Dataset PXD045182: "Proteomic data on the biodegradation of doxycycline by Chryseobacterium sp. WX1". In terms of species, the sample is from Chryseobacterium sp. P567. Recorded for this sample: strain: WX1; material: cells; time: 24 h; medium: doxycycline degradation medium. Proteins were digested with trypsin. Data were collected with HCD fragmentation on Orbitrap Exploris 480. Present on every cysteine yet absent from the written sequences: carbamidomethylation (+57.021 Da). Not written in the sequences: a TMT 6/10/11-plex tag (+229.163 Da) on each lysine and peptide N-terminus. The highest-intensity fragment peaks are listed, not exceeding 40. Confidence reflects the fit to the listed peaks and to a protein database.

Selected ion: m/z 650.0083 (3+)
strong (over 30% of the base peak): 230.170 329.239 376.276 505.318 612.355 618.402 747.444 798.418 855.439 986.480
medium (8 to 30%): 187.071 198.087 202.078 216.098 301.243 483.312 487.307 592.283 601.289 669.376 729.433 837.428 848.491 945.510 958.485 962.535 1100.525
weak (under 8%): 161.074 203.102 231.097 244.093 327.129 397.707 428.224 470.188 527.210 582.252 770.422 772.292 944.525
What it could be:
  VPGEGEGMNTELEK	99%
Calculated mass: 1947.0025 Da | Precursor mass error: +0.3 ppm | Share of listed intensity explained: 91% | Backbone bonds with an ion: 12 of 13 | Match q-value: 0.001 | Neutral mass: 1947.003 Da | Order taken from the database: P2-G3
Peaks accounted for: 376.276 y(1), 505.318 y(2), 618.402 y(3), 747.444 y(4), 848.491 y(5), 962.535 y(6), 329.239 b(1), 483.312 b(3), 612.355 b(4), 669.376 b(5), 798.418 b(6), 855.439 b(7), 986.480 b(8), 1100.525 b(9), 487.307 y(2)-H2O, 729.433 y(4)-H2O, 944.525 y(6)-H2O, 945.510 y(6)-NH3, 837.428 b(7)-H2O, 301.243 a(1), 770.422 a(6), 958.485 a(8), 187.071 int. GE, 198.087 int. NT-H2O, 203.102 int. TE-CO, 216.098 int. NT, 231.097 int. TE, 244.093 int. GEG, 470.188 int. PGEGE, 527.210 int. PGEGEG, 230.170 intact tag